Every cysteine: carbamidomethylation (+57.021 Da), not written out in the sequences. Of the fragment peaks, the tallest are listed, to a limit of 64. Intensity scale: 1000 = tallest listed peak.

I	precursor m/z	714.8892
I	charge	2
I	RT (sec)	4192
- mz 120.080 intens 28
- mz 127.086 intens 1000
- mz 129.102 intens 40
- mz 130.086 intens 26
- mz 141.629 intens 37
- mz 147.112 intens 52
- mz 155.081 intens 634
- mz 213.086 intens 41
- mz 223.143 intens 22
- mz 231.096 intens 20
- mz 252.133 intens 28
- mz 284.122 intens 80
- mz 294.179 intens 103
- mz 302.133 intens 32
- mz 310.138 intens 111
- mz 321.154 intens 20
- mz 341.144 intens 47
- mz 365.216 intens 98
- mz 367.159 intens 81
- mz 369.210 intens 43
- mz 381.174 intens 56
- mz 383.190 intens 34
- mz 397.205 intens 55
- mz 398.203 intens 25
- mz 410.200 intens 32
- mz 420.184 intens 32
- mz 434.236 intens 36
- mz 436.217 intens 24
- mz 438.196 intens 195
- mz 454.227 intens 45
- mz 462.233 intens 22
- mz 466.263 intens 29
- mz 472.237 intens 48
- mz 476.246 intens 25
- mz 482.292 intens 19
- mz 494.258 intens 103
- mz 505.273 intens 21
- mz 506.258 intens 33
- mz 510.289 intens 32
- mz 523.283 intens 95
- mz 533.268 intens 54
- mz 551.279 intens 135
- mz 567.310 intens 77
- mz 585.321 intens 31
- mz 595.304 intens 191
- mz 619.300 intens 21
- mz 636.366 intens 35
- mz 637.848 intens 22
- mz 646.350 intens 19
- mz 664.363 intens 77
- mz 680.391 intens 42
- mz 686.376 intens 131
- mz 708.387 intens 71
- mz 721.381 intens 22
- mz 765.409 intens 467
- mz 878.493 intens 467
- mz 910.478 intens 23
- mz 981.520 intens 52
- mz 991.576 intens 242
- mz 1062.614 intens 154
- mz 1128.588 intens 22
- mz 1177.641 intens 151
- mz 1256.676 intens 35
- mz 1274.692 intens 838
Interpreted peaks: y1+ +K (147.11); y2+ +F (294.18); y3+ +A (365.22); y4+ +E (494.26); y5+ +T (595.30); y6+ +I (708.39); y7+ +G (765.41); y8+ +L (878.49); y9+ +I (991.58); y10+ +A (1062.61); y11+ +D (1177.64); y12+ +P (1274.69); y12++ (637.85); y13++ +P (686.38); b2+ +GP (155.08); b3+ +P (252.13); b4+ +D (367.16); b5+ +A (438.20); b6+ +I (551.28); b7+ +L (664.36); b8+ +G (721.38); y1-H2O+ (129.10); y1-NH3+ (130.09); y4-H2O+ (476.25); y12-H2O+ (1256.68); b5-H2O+ (420.18); b6-H2O+ (533.27); b7-H2O+ (646.35); a2+ (127.09); a5+ (410.20); a6+ (523.28); a7+ (636.37); internal PD (213.09); internal TE (231.10); internal PDA (284.12); internal TEA (302.13); internal PPD (310.14); internal PPDA (381.17); internal PDAI (397.21); internal PDAIL (510.29); internal PDAILG (567.31); Imm-F (120.08)
Sequence: GPPDAILGITEAFK
Probability: 0.99
Modified residues: none
Molecular formula: C66H105N15O20
Backbone bonds with an ion: 13 of 13
Neutral mass: 1427.764 Da
Specificity: one end was not made by the enzyme

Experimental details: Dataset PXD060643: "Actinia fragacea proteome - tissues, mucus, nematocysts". Sample: Actinia fragacea. Recorded for this sample: extract: SDT buffer protein extract, trypsin digest. Peptides were produced with trypsin as the protease. These are HCD spectra acquired on Q Exactive HF.